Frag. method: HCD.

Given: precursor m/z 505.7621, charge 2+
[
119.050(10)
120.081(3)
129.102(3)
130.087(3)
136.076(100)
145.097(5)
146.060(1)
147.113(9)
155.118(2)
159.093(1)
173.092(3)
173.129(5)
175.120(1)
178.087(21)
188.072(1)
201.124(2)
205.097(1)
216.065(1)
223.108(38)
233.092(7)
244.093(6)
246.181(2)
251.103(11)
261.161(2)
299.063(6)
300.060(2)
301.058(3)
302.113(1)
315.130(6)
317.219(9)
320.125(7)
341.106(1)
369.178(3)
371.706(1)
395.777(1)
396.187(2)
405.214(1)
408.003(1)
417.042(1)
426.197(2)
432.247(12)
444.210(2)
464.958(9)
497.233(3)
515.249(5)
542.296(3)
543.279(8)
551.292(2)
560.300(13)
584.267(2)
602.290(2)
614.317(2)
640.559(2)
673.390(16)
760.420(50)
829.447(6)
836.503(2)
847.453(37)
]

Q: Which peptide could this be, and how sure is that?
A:
* YSSLQDAVK (high, 99%)

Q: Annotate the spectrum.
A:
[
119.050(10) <?>
120.081(3) <?>
129.102(3) <y1-H2O>
130.087(3) <y1-NH3>
136.076(100) <immonium Y>
145.097(5) <?>
146.060(1) <?>
147.113(9) <y1>
155.118(2) <?>
159.093(1) <?>
173.092(3) <?>
173.129(5) <int SL-CO>
175.120(1) <?>
178.087(21) <?>
188.072(1) <?>
201.124(2) <int SL>
205.097(1) <?>
216.065(1) <?>
223.108(38) <a2>
233.092(7) <b2-H2O>
244.093(6) <int QD>
246.181(2) <y2>
251.103(11) <b2>
261.161(2) <?>
299.063(6) <?>
300.060(2) <?>
301.058(3) <?>
302.113(1) <?>
315.130(6) <int QDA>
317.219(9) <y3>
320.125(7) <b3-H2O>
341.106(1) <?>
369.178(3) <?>
371.706(1) <y7-H2O^2+>
395.777(1) <?>
396.187(2) <?>
405.214(1) <?>
408.003(1) <?>
417.042(1) <?>
426.197(2) <?>
432.247(12) <y4>
444.210(2) <int SLQD>
464.958(9) <?>
497.233(3) <?>
515.249(5) <?>
542.296(3) <y5-H2O>
543.279(8) <y5-NH3>
551.292(2) <?>
560.300(13) <y5>
584.267(2) <?>
602.290(2) <?>
614.317(2) <?>
640.559(2) <?>
673.390(16) <y6>
760.420(50) <y7>
829.447(6) <y8-H2O>
836.503(2) <?>
847.453(37) <y8>
]

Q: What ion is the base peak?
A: The ion immonium Y accounts for m/z 136.076: the immonium ion of tyrosine.

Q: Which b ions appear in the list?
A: b2.